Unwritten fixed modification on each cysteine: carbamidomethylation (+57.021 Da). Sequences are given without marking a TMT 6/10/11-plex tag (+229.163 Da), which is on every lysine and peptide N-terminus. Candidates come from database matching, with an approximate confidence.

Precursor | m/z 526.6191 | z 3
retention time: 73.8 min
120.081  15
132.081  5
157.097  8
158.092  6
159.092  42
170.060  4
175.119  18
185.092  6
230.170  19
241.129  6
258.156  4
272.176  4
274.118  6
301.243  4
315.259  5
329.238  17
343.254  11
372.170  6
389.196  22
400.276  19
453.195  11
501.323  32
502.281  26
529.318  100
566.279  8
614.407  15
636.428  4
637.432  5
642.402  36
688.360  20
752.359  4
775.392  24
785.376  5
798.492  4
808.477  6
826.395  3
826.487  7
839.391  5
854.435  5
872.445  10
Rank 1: LGELPSWIMM(ox)R
Est. probability: 50%
Also possible: LGELPSWIM(ox)MR - 50%
Protein match: ATP synthase F(0) complex subunit f, mitochondrial (Atp5mf, P56135); Residues: 17-27; Protein's organism: Mus musculus; Precursor neutral mass: 1576.835 Da
Identified fragments (first sequence): b3 (529.32); imm. W (159.09); b4 (642.40); a3 (501.32); y4-CH4SO (502.28); y6-CH4SO (775.39); y3-CH4SO (389.20); y5-CH4SO (688.36); b2 (400.28); whole tag (230.17); y1 (175.12); a4 (614.41); b1 (343.25); y3 (453.20); y7-CH4SO (872.45); internal-PS-CO (157.10); y4 (566.28); b6 (826.49); y1-NH3 (158.09); internal-PS (185.09); b6-H2O (808.48); internal-SW (274.12); a1 (315.26); y6 (839.39); y5 (752.36); y2-CH4SO (258.16); a6 (798.49)

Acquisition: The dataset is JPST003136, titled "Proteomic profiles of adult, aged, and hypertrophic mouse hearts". Biological source: Mus musculus. The study examines how protein isoform usage in the mouse heart changes with age and with isoproterenol-induced pathological hypertrophy, compared with the fetal gene program. Adult and aged mice of both sexes received saline or isoproterenol by osmotic pump for 7 or 14 days. Left ventricle proteomes were multiplexed with TMT 10-plex. The sample: strain: C57BL/6J; material: heart left ventricle. Digestion protease: trypsin. The mass spectrometer used was Q Exactive, with HCD as the fragmentation method.